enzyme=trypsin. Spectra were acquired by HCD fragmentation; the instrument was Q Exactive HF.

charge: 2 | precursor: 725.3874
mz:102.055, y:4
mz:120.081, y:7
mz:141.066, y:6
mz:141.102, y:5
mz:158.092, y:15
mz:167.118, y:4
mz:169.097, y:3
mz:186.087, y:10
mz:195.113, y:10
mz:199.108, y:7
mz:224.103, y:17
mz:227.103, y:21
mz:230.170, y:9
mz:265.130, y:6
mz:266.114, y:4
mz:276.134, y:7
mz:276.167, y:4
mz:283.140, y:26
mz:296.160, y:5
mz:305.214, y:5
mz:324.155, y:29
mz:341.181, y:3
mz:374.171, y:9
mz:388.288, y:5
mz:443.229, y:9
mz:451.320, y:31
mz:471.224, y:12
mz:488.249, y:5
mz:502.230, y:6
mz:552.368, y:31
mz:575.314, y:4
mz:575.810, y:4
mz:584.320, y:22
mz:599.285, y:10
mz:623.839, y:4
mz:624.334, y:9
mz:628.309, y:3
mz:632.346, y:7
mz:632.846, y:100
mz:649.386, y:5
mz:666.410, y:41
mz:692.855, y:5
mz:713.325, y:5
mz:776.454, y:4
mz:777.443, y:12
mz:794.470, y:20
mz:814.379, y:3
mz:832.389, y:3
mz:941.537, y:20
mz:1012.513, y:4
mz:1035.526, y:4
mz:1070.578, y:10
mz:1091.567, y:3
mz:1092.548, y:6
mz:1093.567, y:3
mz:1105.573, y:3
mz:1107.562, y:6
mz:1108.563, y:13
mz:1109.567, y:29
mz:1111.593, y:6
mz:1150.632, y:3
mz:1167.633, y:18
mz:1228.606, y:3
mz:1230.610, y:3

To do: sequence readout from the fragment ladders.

The precursor's neutral mass is 1448.760 Da, given m/z 725.3874 and charge 2+.

Start at 19.018 (water plus a proton) and follow the y series from the C-terminus:
y1 451.320: +432.302 = K(+304.21)
y2 552.368: +101.048 = T
y3 666.410: +114.042 = N
y4 794.470: +128.060 = Q
y5 941.537: +147.067 = F
y6 1070.578: +129.041 = E
y7 1167.633: +97.055 = P
From the final y ion to the whole peptide (MH+): 282.13 = an unread stretch

Here is the b series, read from the N-terminus and starting from a proton (1.007):
b2 186.087: +185.080 = a gap that could be A + N, or G + Q
b3 283.140: +97.053 = P

These steps get as far as <185.080>PPEFQNTK[TMTpro], leaving the gaps open.

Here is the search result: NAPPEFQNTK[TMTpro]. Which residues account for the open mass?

Gap 185.080 -> NA (185.080)
Calculated mass 1448.758 Da; observed 1448.760 Da.

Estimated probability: 99%
Labelled peaks: imm(E) (102.055); imm(F) (120.081); int AP-CO (141.102); a_2 (158.092); int PP-CO (167.118); int AP (169.097); b_2 (186.087); int PP (195.113); int PE-CO (199.108); int PE (227.103); b_3-H2O (265.130); b_3-NH3 (266.114); int FQ (276.134); b_3 (283.140); intact tag (305.214); int PPE (324.155); int PEF (374.171); y_1 (451.320); int PPEF (471.224); int PEFQ (502.230); y_2 (552.368); y_7-H2O^2 (575.314); y_7-NH3^2 (575.810); y_7^2 (584.320); int PPEFQ (599.285); y_8-H2O^2 (623.839); y_8-NH3^2 (624.334); y_8^2 (632.846); y_3-NH3 (649.386); y_3 (666.410); int PPEFQN (713.325); y_4-H2O (776.454); y_4-NH3 (777.443); y_4 (794.470); y_5 (941.537); y_6 (1070.578); y_7 (1167.633)